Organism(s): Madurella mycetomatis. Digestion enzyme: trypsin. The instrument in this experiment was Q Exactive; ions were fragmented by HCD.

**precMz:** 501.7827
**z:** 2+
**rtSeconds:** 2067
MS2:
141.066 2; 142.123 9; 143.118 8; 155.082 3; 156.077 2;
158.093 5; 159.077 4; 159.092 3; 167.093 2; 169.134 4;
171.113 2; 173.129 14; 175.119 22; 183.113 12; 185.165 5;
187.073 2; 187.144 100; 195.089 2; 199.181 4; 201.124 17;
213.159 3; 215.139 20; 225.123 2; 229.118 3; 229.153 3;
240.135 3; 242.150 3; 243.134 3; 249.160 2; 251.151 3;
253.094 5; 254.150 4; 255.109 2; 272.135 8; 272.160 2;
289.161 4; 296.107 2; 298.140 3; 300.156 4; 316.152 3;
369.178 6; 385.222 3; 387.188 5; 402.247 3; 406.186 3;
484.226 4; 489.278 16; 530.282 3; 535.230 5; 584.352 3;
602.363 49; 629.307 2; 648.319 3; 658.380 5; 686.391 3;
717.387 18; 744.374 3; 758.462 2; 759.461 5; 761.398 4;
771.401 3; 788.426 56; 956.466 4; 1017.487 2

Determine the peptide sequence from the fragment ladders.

The neutral mass is 1001.551 Da for the 2+ precursor at m/z 501.7827.

y ladder (C-terminus first), start = water + proton (19.018):
y1 175.119: +156.101 = R
y2 289.161: +114.042 = N
y3 402.247: +113.086 = L/I
y4 489.278: +87.031 = S
y5 602.363: +113.085 = L/I
y6 717.387: +115.024 = D
y7 788.426: +71.039 = A
Last y ion to whole peptide (MH+): 214.13 = possibly L/I + T (order not shown)

From these steps alone: [gap 214.13]ADLSLNR. Mass does not tell L from I, so L stands for either.

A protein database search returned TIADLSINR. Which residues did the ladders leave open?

Gap 214.13 -> TI (214.132)
Its calculated mass is 1001.551 Da, and the precursor gives 1001.551.

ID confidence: very strong
Annotation: 187.144 -> a2, 788.426 -> y7, 602.363 -> y5, 175.119 -> y1, 215.139 -> b2, 717.387 -> y6, 201.124 -> internal-LS, 489.278 -> y4, 173.129 -> internal-LS-CO, 183.113 -> internal-LS-H2O, 272.135 -> y2-NH3, 387.188 -> internal-ADLS, 158.093 -> y1-NH3, 300.156 -> internal-IAD, 159.077 -> internal-AD-CO, 289.161 -> y2, 298.140 -> internal-DLS-H2O, 771.401 -> y7-NH3, 316.152 -> internal-DLS, 584.352 -> y5-H2O, 229.118 -> internal-DL, 385.222 -> y3-NH3, 402.247 -> y3, 187.073 -> internal-AD